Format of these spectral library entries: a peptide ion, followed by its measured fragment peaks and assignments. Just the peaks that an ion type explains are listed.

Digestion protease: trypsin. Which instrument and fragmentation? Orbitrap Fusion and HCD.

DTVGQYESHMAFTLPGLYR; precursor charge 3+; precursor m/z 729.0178
[1392.7059,14] <y12>,[1305.6758,11] <y11>,[1168.6168,57] <y10>,[1037.5768,65] <y9>,[966.5413,44] <y8>,[935.4536,25] <y16++>,
[842.9128,10] <y14++>,[819.4735,25] <y7>,[718.4257,17] <y6>,[605.3414,100] <y5>,[588.3170,10] <y5-NH3>,[508.2887,13] <y4>,
[410.2410,10] <y7++>,[356.1388,10] <internal-SHM>,[303.1745,13] <y5++>,[298.1406,29] <b3-H2O>,[217.0820,33] <b2>,[199.0715,22] <b2-H2O>,
[189.0872,26] <a2>,[175.1189,22] <y1>
Certainty: high, 99%

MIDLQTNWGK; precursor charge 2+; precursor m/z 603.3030
[1074.5587,5] <y9>,[961.4746,33] <y8>,[944.4517,4] <y8-NH3>,[943.4631,3] <y8-H2O>,[846.4473,10] <y7>,[733.3633,9] <y6>,
[716.3383,8] <y6-NH3>,[715.3534,3] <y6-H2O>,[605.3052,17] <y5>,[588.2796,2] <y5-NH3>,[504.2572,10] <y4>,[487.2308,4] <y4-NH3>,
[458.2255,2] <internal-DLQT>,[402.1775,2] <internal-TNW>,[390.2139,16] <y3>,[373.1881,1] <y3-NH3>,[360.1591,20] <b3>,[357.1773,5] <internal-DLQ>,
[344.1568,1] <internal-QTN>,[326.1465,1] <internal-QTN-H2O>,[301.1299,2] <internal-NW>,[273.1348,1] <internal-NW-CO>,[245.1322,12] <b2>,[242.1503,3] <internal-LQ>,
[230.1139,2] <internal-QT>,[229.1186,7] <internal-ID>,[217.1371,100] <a2>,[216.0981,2] <internal-TN>,[212.1031,2] <internal-QT-H2O>,[204.1344,9] <y2>,
[201.1235,8] <internal-ID-CO>,[186.1241,1] <y2-H2O>,[159.0918,4] <immonium W>,[147.1130,2] <y1>,[130.0863,1] <y1-NH3>,[129.1024,3] <y1-H2O>
Certainty: high, 99%